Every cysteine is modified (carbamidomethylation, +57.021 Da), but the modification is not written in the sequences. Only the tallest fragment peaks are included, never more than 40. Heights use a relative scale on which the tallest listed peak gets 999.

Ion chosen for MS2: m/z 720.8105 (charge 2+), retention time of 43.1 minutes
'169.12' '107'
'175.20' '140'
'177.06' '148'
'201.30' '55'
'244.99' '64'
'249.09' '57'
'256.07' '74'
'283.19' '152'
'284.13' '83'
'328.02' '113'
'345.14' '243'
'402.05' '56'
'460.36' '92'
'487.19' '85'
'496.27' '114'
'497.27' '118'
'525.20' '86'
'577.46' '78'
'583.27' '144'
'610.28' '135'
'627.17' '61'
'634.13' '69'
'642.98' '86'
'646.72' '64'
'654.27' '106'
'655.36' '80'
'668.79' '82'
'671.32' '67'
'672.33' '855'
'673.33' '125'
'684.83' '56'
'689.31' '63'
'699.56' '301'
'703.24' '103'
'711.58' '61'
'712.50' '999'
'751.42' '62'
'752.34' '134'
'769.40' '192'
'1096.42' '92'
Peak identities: y2 +SA 177.06, y4 +PA 345.14, y5 +D 460.36, y7 +PD 672.33, b4 487.19, b7 +PAN 769.40, b10 +PDD 1096.42, y7-H2O 654.27, b7-H2O 751.42, b7-NH3 752.34, a6 627.17, y7 isotope 673.33
Possible peptides:
  LEDEPANPDDPASA (90%)
Share of listed intensity explained: 38%
Bond coverage: 5 of 13
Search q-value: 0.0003
Neutral mass: 1439.606 Da

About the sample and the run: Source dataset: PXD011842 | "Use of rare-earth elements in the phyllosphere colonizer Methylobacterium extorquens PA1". Sample: Methylorubrum extorquens PA1. The digesting enzyme was trypsin. Mass spectrometer Orbitrap Fusion, fragmentation HCD. Fragment tolerance: 0.5 m/z.